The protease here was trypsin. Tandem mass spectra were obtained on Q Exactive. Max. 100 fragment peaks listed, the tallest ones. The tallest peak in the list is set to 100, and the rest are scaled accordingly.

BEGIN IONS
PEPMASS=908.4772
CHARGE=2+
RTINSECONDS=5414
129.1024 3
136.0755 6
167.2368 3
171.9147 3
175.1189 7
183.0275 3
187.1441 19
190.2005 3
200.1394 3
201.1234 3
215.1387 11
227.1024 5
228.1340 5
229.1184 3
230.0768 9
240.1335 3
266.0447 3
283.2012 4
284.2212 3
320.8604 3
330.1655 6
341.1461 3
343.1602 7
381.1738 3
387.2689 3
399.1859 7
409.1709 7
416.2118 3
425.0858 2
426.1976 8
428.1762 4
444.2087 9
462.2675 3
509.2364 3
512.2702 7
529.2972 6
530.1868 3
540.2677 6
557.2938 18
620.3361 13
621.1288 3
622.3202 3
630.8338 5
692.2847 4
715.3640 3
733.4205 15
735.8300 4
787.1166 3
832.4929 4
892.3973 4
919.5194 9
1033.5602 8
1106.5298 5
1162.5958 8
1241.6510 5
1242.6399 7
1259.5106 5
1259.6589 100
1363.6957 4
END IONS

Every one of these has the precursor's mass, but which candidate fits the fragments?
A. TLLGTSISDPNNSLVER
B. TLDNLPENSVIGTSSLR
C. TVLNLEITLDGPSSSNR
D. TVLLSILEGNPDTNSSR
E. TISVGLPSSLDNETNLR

Option B, TLDNLPENSVIGTSSLR.

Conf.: very strong, 99%
Fragment matches: {"y1": 175.1189, "y4": 462.2675, "y6": 620.3361, "y7": 733.4205, "y8": 832.4929, "y9": 919.5194, "y10": 1033.5602, "y11": 1162.5958, "y12": 1259.6589, "b2": 215.1387, "b3": 330.1655, "b4": 444.2087, "b5": 557.2938, "y12-H2O": 1241.6510, "y12-NH3": 1242.6399, "b4-H2O": 426.1976, "b5-NH3": 540.2677, "a2": 187.1441, "a4": 416.2118, "a5": 529.2972, "int NL-CO": 200.1394, "int SL": 201.1234, "int PE": 227.1024, "int NL": 228.1340, "int LD": 229.1184, "int DN": 230.0768, "int PEN": 341.1461, "int LDN": 343.1602, "int PENS": 428.1762}